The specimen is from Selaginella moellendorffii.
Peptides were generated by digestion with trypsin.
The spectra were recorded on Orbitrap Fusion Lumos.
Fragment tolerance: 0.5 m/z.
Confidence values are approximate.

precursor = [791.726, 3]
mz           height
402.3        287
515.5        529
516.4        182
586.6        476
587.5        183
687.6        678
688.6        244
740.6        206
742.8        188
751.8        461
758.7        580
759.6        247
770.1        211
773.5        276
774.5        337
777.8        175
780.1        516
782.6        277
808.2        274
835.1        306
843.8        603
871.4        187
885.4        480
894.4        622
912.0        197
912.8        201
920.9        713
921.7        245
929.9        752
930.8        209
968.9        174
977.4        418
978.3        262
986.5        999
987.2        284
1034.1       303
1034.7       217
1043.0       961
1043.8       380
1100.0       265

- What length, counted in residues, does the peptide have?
  The peptide is 21 residues long.

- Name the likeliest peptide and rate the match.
    AEGHYAVSDYFFDLATALLNR - high

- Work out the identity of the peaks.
  y_3 = 402.3, y_4 = 515.5, y_4 iso1 = 516.4, y_5 = 586.6, y_5 iso1 = 587.5, y_6 = 687.6, y_6 iso1 = 688.6, y_7-H2O = 740.6, b_13++ = 751.8, y_7 = 758.7, y_7 iso1 = 759.6, y_13++ = 780.1, b_15++ = 843.8, b_16++ = 894.4, b_17++ = 929.9, b_18++ or y_9 = 986.5, b_19++ = 1043.0, b_20++ = 1100.0